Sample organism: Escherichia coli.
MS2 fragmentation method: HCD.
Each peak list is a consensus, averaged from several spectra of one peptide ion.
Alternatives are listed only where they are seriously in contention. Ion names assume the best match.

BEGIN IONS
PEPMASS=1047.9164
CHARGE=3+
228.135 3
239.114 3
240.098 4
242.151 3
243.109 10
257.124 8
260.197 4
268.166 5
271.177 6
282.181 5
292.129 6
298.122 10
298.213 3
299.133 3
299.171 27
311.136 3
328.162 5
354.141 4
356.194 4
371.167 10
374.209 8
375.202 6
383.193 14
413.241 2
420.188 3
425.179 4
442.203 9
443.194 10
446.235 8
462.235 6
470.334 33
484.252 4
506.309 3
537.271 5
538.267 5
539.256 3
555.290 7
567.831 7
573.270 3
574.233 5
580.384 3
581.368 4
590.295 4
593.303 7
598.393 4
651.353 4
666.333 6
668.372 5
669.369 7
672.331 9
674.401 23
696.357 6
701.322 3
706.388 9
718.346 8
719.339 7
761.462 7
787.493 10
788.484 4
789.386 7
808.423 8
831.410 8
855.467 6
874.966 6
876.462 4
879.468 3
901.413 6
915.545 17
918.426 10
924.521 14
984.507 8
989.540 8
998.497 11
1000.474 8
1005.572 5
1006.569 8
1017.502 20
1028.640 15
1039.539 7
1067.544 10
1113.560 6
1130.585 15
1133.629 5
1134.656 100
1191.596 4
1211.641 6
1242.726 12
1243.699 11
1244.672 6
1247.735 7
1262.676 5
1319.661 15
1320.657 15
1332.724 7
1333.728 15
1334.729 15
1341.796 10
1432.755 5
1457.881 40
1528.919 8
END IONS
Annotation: 260.197 -> y2 | 470.334 -> y4 | 598.393 -> y5 | 761.462 -> y6 | 924.521 -> y7 | 1134.656 -> y9 | 567.831 -> y9++ | 1247.735 -> y10 | 1457.881 -> y12 | 1528.919 -> y13 | 299.171 -> b3 | 462.235 -> b4 | 590.295 -> b5 | 718.346 -> b6 | 789.386 -> b7 | 918.426 -> b8 | 1017.502 -> b9 | 1130.585 -> b10 | 581.368 -> y5-NH3 | 573.270 -> b5-NH3 | 701.322 -> b6-NH3 | 901.413 -> b8-NH3 | 1000.474 -> b9-NH3 | 1113.560 -> b10-NH3 | 271.177 -> a3 | 228.135 -> int. IN | 243.109 -> int. NQ | 257.124 -> int. QQ | 282.181 -> int. APL | 292.129 -> int. YQ | 328.162 -> int. QQA | 356.194 -> int. INQ | 371.167 -> int. NQQ | 374.209 -> int. PIY | 413.241 -> int. AEVI | 420.188 -> int. YQQ | 442.203 -> int. NQQA | 484.252 -> int. INQQ | 537.271 -> int. PIYY | 719.339 -> b6 13C
Best candidate: NALYQQAEVIINQQAPLIPIYYQPLIK, probability 99%
Matched intensity: 50% | Organism: Escherichia coli | Order not fixed by the main ion series: N1-L3, I11-Q14, P16-L17, P19-I20, P24-L25, I26-K27